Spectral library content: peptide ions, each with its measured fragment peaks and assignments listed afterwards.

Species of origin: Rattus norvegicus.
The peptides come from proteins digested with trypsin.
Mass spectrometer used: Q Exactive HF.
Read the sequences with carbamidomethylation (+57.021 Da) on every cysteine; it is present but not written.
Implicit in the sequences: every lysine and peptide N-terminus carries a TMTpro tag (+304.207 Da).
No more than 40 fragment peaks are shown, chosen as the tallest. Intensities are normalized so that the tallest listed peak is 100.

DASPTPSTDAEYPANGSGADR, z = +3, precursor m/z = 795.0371
* m=136.08 i=10 [imm(Y)]
* m=141.10 i=3 [int PA-CO]
* m=169.10 i=3 [int PA]
* m=175.12 i=10 [y1]
* m=185.09 i=4 [int SP]
* m=268.13 i=5
* m=383.16 i=5
* m=401.17 i=16 [int PSTD]
* m=420.24 i=6 [b1]
* m=472.20 i=5 [int PSTDA]
* m=491.28 i=8 [b2]
* m=504.23 i=4 [y10^2+]
* m=560.30 i=7 [b3-H2O]
* m=562.26 i=6 [y6]
* m=578.31 i=32 [b3]
* m=601.25 i=8 [int PSTDAE]
* m=676.30 i=10 [y7]
* m=732.38 i=7
* m=747.34 i=11 [y8]
* m=748.42 i=10 [a5]
* m=758.40 i=15 [b5-H2O]
* m=776.41 i=74 [b5]
* m=827.36 i=9 [y9-NH3]
* m=844.39 i=100 [y9]
* m=960.50 i=5 [b7]
* m=990.43 i=3 [y10-NH3]
* m=1007.45 i=28 [y10]
* m=1118.48 i=3 [y11-H2O]
* m=1136.50 i=15 [y11]
* m=1158.56 i=5 [b9-H2O]
* m=1176.57 i=5 [b9]
* m=1207.53 i=10 [y12]
* m=1247.61 i=4 [b10]
* m=1322.56 i=6 [y13]
* m=1376.65 i=7 [b11]
* m=1423.61 i=3 [y14]
* m=1428.77 i=11
* m=1431.78 i=15
* m=1588.90 i=48
* m=1607.69 i=4 [y16]
P(correct): 99%

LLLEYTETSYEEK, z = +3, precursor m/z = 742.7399
* m=136.08 i=57 [imm(Y)]
* m=171.08 i=3
* m=195.08 i=3
* m=203.10 i=3 [int TE-CO]
* m=213.09 i=5 [int TE-H2O]
* m=223.11 i=6
* m=230.17 i=3
* m=231.10 i=6 [int TE]
* m=247.11 i=8 [int YT-H2O]
* m=265.12 i=7 [int YT]
* m=293.11 i=4 [int EY]
* m=305.21 i=4 [cleaved tag]
* m=314.13 i=5
* m=358.14 i=4
* m=376.15 i=4
* m=418.30 i=13 [b1]
* m=451.32 i=28 [y1]
* m=531.38 i=28 [b2]
* m=562.35 i=5 [y2-H2O]
* m=580.36 i=33 [y2]
* m=644.47 i=42 [b3]
* m=691.39 i=8 [y3-H2O]
* m=709.40 i=33 [y3]
* m=745.51 i=5 [a4]
* m=773.51 i=100 [b4]
* m=872.47 i=19 [y4]
* m=908.58 i=5 [a5]
* m=936.57 i=32 [b5]
* m=959.50 i=13 [y5]
* m=1019.61 i=22 [b6-H2O]
* m=1037.62 i=19 [b6]
* m=1060.55 i=6 [y6]
* m=1148.65 i=7 [b7-H2O]
* m=1166.66 i=8 [b7]
* m=1231.69 i=3
* m=1249.70 i=3 [b8-H2O]
* m=1267.71 i=3 [b8]
* m=1318.72 i=5
* m=1336.73 i=6 [b9-H2O]
* m=1956.97 i=3
P(correct): 99%

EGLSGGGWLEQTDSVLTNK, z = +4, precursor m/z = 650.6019
* m=110.07 i=32
* m=120.08 i=49
* m=136.08 i=24
* m=159.09 i=64 [imm(W)]
* m=175.12 i=21
* m=201.12 i=27
* m=205.06 i=14
* m=215.10 i=19
* m=230.17 i=20
* m=305.21 i=33 [cleaved tag]
* m=323.23 i=26
* m=348.26 i=14
* m=361.22 i=15
* m=388.29 i=28
* m=442.27 i=15
* m=451.32 i=89 [y1]
* m=489.33 i=13
* m=491.28 i=17 [b2]
* m=565.36 i=31 [y2]
* m=604.36 i=20 [b3]
* m=666.41 i=43 [y3]
* m=725.46 i=15
* m=779.49 i=23 [y4]
* m=789.48 i=17
* m=805.44 i=16 [b6]
* m=816.52 i=20
* m=844.40 i=76
* m=862.41 i=17
* m=862.46 i=61 [b7]
* m=973.44 i=100
* m=1028.60 i=18
* m=1048.54 i=35 [b8]
* m=1068.52 i=13
* m=1129.65 i=64
* m=1214.74 i=18
* m=1242.73 i=90
* m=1355.82 i=65
* m=1372.84 i=13
* m=1483.88 i=49
* m=2598.71 i=25
P(correct): 99%